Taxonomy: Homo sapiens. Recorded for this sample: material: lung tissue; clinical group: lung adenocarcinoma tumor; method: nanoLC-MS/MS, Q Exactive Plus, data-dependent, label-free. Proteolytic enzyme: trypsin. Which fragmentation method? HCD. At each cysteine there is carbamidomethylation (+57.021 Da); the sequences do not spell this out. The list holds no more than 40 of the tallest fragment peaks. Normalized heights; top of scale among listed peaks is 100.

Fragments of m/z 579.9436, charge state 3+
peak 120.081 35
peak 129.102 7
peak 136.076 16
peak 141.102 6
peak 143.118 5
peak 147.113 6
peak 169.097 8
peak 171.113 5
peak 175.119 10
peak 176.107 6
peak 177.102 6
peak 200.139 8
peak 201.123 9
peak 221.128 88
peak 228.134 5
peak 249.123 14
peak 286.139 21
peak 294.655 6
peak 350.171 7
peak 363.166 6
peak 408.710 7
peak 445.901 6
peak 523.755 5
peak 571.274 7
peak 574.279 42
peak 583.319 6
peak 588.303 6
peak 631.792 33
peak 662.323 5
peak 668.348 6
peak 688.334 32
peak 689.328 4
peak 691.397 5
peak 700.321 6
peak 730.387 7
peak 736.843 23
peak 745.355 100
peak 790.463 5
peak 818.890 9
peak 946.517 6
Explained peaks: 120.081 is F immonium, 175.119 is y1+, 200.139 is int(NL-CO), 221.128 is a2+, 228.134 is int(NL), 249.123 is b2+, 286.139 is y4-NH3++, 294.655 is y4++, 350.171 is y5-H2O++, 363.166 is b3+, 408.710 is y6++, 523.755 is y8++, 571.274 is y4-NH3+, 574.279 is y9++, 588.303 is y4+, 631.792 is y10++, 688.334 is y11++, 700.321 is y5-NH3+, 736.843 is y12-NH3++, 745.355 is y12++, 818.890 is y13++
Peptide call: TFNLN[+0.9840]TTEVEPCRR
How sure: firm, 99%
Modifications: deamidation on N5 | Explained intensity: 79% | Bond coverage: 9 of 13 | Protein: Laminin subunit alpha-3 (LAMA3, Q16787) | Taxon: Homo sapiens | Precursor neutral mass: 1736.809 Da | Residues whose order the peaks leave open: T7-E8, V9-E10, P11-R13